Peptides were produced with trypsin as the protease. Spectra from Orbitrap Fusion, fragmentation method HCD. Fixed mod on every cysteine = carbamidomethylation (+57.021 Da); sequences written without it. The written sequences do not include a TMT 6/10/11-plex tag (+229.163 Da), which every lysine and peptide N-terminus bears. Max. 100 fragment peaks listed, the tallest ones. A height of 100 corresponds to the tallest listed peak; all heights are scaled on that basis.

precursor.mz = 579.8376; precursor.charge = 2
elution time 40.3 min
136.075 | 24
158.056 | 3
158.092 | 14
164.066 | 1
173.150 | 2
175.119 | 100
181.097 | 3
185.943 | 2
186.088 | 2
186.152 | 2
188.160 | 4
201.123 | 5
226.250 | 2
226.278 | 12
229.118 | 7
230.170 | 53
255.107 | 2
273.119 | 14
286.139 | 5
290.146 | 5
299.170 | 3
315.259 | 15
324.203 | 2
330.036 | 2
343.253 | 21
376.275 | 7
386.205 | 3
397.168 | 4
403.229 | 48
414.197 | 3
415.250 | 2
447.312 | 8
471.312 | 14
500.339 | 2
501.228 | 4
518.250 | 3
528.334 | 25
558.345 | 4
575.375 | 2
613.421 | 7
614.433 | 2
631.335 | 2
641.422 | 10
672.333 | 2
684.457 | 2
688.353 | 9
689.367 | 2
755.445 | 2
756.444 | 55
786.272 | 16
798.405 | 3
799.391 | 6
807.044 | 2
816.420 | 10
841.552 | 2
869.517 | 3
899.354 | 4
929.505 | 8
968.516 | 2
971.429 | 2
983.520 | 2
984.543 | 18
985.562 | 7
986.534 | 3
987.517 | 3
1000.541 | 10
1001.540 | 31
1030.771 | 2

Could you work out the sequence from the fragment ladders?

A neutral mass of 1157.661 Da follows from the precursor at m/z 579.8376 with charge 2+.

The y-ion series, read from the C-terminus, with a start of 19.018 (water plus a proton):
y1 175.119: +156.101 = R
y2 290.146: +115.027 = D
y3 403.229: +113.083 = L/I
y4 518.250: +115.021 = D
y5 631.335: +113.085 = L/I
y6 688.353: +57.018 = G
y7 816.420: +128.067 = Q
Between the last y ion and the whole peptide (MH+): 342.25 = L/I with the terminal +229.16

The b ladder begins at 1.007 (a proton) and is read from the N-terminus:
b1 343.253: +342.246 = L/I with the terminal +229.16
b2 471.312: +128.059 = Q
b3 528.334: +57.022 = G
b4 641.422: +113.088 = L/I
b5 756.444: +115.022 = D
From the final b ion to the whole peptide (MH+ minus water): 384.21 = a gap that this step does not resolve

Peptide: LQGIDLDR | calculated mass: 1157.661 Da. The ladders do not distinguish L from I.

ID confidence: 99%
Labelled peaks: 158.092 (y_1-NH3), 175.119 (y_1), 186.088 (internal-QG), 201.123 (internal-ID-CO), 229.118 (internal-ID), 230.170 (cleaved tag), 273.119 (y_2-NH3), 286.139 (internal-GID), 290.146 (y_2), 299.170 (internal-QGI), 315.259 (a_1), 343.253 (b_1), 386.205 (y_3-NH3), 403.229 (y_3), 414.197 (internal-QGID), 471.312 (b_2), 500.339 (a_3), 501.228 (y_4-NH3), 518.250 (y_4), 528.334 (b_3), 613.421 (a_4), 631.335 (y_5), 641.422 (b_4), 688.353 (y_6), 756.444 (b_5), 798.405 (y_7-H2O), 799.391 (y_7-NH3), 816.420 (y_7)